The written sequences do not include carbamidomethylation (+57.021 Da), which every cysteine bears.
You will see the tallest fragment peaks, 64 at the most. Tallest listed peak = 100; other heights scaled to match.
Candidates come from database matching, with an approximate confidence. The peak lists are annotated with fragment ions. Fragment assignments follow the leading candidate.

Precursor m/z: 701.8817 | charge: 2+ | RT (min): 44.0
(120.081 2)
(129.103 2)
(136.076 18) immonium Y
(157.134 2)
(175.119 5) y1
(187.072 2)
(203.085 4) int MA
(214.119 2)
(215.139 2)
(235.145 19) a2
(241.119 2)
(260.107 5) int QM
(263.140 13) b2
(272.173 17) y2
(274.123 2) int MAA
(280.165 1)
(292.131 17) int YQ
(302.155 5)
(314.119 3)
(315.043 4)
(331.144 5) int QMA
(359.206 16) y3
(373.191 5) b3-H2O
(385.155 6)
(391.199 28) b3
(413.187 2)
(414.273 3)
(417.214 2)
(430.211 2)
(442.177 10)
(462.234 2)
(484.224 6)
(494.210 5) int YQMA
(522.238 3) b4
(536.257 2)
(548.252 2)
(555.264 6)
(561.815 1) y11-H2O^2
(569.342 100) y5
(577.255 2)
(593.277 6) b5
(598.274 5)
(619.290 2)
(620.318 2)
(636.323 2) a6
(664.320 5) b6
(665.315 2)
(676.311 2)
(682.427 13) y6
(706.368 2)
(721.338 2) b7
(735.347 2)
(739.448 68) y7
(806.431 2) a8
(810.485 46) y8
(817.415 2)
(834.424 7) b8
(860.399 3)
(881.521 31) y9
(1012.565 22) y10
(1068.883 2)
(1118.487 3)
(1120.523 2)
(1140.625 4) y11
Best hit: VYQMAAGLPLSPR (0.99)
Modified residues: none; Formula: C63H103N17O17S; Error: +3.6 ppm; Bond coverage: 10 of 12; From protein: Disabled homolog 2-interacting protein (DAB2IP, Q5VWQ8); Position in protein: 832-844; Measured neutral mass: 1401.749 Da

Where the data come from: Origin (species): Homo sapiens. Fragmentation mode: HCD.